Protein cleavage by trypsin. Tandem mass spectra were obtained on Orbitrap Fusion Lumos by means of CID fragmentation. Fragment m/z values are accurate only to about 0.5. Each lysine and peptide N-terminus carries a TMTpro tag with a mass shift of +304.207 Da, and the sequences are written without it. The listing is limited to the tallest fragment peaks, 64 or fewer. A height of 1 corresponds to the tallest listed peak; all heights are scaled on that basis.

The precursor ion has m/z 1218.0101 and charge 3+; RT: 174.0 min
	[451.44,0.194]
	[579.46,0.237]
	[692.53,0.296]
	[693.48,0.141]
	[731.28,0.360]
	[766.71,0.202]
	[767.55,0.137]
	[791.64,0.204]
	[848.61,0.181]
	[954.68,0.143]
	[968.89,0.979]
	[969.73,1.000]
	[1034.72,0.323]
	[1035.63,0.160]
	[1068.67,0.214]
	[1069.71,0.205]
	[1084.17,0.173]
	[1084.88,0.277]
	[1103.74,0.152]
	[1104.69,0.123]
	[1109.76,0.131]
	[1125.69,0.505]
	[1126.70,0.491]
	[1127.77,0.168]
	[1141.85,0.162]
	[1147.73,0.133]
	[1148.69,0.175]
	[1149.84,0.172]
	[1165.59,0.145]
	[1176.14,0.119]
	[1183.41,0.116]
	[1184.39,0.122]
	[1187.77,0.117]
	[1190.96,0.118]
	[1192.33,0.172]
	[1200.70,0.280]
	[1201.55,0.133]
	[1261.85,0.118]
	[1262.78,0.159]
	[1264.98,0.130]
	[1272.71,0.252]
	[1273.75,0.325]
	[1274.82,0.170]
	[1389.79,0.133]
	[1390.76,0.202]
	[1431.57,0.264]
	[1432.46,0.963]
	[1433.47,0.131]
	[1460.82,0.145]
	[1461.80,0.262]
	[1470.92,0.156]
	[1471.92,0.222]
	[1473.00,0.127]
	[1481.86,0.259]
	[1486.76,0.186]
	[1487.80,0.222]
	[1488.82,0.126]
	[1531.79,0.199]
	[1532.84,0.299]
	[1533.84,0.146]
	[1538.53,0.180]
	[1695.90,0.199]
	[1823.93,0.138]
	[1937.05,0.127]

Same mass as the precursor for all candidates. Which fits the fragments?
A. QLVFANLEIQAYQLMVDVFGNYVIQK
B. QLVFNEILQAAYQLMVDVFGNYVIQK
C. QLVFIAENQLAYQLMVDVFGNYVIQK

QLVFNEILQAAYQLMVDVFGNYVIQK, listed as B.

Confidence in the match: 0.99
Interpreted peaks: y1 at 451.44, y2 at 579.46, y3 at 692.53, y3 13C at 693.48, b10^2 at 731.28, y4 at 791.64, y5 at 954.68, b14^2 at 968.89, y6 at 1068.67, y7 at 1125.69, b7 at 1148.69, b18^2 at 1190.96, b8 at 1261.85, y8 at 1272.71, b9 at 1389.79, b22^2 at 1431.57, b10 at 1460.82, b23-H2O^2 at 1471.92, y10 at 1486.76, b11 at 1531.79